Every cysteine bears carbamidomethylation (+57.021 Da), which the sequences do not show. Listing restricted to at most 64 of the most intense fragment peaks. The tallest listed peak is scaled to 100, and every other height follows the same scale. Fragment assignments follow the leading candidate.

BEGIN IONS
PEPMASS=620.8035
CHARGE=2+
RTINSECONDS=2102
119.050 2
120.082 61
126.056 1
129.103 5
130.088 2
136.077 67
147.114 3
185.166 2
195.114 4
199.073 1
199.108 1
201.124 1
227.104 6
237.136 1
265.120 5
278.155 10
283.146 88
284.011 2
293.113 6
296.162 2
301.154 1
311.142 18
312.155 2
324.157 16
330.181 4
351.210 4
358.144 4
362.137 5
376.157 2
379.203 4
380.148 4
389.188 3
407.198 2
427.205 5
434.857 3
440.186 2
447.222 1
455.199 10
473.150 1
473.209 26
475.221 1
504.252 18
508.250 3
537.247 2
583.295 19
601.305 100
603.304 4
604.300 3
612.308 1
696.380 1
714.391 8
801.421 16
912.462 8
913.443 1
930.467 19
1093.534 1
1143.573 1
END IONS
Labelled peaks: y1 +K 147.114, y2 +M 278.155, y3 +E 407.198, y4 +P 504.252, y5 +P 601.305, y5 2+ 301.154, y6 +L 714.391, y7 +S 801.421, y8 +E 930.467, y9 +Y 1093.534, b2 +FY 311.142, b3 +E 440.186, y1-H2O 129.103, y1-NH3 130.088, y3-H2O 389.188, y5-H2O 583.295, y6-H2O 696.380, y8-H2O 912.462, y8-NH3 913.443, a2 283.146, PP internal 195.114, PE-CO internal 199.108, SL internal 201.124, PE internal 227.104, YE-CO internal 265.120, YE internal 293.113, PPE internal 324.157, PEM internal 358.144, YES-H2O internal 362.137, YES internal 380.148, PPEM internal 455.199, immonium F 120.082, immonium Y 136.077
Suggested sequence: FYESLPPEMK
Probability correct: 0.99
PTMs: none; Chemical formula: C58H85N11O17S; Precursor error: +6.4 ppm; Bonds covered: 9 of 9; Taxon: Homo sapiens

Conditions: Sample organism: Homo sapiens. Protease used: trypsin. Fragmentation type: HCD.